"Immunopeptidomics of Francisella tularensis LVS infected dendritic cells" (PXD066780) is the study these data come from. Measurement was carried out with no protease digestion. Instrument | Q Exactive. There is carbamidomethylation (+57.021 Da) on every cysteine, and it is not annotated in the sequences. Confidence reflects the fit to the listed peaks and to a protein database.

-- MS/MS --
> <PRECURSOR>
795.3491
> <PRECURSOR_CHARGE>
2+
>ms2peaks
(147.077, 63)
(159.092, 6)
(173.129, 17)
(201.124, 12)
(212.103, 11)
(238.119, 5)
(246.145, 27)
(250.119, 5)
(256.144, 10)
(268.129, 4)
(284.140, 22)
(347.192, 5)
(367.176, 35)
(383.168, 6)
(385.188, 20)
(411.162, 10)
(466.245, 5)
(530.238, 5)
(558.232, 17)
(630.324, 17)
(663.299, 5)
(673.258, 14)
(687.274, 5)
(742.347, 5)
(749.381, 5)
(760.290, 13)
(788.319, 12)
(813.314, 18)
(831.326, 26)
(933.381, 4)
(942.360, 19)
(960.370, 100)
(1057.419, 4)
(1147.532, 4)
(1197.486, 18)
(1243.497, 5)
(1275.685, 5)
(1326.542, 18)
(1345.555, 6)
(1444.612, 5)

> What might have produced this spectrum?
GDTHFDSAEPWTVQ
Confidence: 99%

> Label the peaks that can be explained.
147.077 = y1, 159.092 = immonium W, 173.129 = internal TV-CO, 201.124 = internal TV, 246.145 = y2, 256.144 = internal PW-CO, 284.140 = internal PW, 347.192 = y3, 367.176 = internal PWT-H2O, 383.168 = a4, 385.188 = internal PWT, 411.162 = b4, 530.238 = a5, 558.232 = b5, 630.324 = y5, 673.258 = b6, 742.347 = y6-NH3, 760.290 = b7, 813.314 = b8-H2O, 831.326 = b8, 942.360 = b9-H2O, 960.370 = b9, 1057.419 = b10, 1243.497 = b11, 1326.542 = b12-H2O

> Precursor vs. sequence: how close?
The mass error is +2.7 ppm, as the calculated m/z is 795.3470.

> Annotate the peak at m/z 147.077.
The peak at m/z 147.077 is assigned to y1, which represents the last residue (Q), charge 1+.

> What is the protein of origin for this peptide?
Matrix metalloproteinase-14 (Mmp14, P53690, Mus musculus), residues 211 to 224.

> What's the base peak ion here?
Assignment for m/z 960.370: b9, i.e. the first 9 residues (GDTHFDSAE), charge 1+.